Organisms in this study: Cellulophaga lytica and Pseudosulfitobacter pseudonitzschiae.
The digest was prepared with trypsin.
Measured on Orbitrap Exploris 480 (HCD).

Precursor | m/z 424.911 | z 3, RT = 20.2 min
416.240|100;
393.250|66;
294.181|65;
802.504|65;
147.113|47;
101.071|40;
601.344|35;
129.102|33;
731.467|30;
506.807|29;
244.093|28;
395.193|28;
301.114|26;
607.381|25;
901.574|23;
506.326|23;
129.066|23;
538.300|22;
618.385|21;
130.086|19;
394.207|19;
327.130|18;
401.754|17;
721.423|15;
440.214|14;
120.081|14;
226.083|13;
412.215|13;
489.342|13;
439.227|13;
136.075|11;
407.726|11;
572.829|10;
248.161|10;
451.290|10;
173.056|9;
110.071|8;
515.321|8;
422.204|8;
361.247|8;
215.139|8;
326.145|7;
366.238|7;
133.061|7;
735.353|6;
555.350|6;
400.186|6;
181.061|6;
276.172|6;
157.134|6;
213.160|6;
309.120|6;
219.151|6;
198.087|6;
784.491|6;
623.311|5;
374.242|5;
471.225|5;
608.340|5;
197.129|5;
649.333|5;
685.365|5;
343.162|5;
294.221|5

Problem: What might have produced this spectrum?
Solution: AGDQVALEKLTK
Reliability: 99%

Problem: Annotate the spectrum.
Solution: 101.071 -> a2, 129.066 -> b2, 129.102 -> y1-18, 130.086 -> y1-17, 147.113 -> y1, 173.056 -> internal GD, 197.129 -> internal LT-18, 215.139 -> internal LT, 226.083 -> b3-18, 244.093 -> b3, 248.161 -> y2, 301.114 -> internal GDQ, 343.162 -> internal DQV, 361.247 -> y3, 366.238 -> y6^2, 400.186 -> internal GDQV, 401.754 -> y7^2, 451.290 -> y8^2, 471.225 -> b5, 489.342 -> y4, 506.807 -> y9-17^2, 515.321 -> y9^2, 572.829 -> y10^2, 601.344 -> y11^2, 618.385 -> y5, 731.467 -> y6, 784.491 -> y7-18, 802.504 -> y7, 901.574 -> y8

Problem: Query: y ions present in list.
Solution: y1, y2, y3, y4, y5, y6, y7, y8, y9, y10 and y11.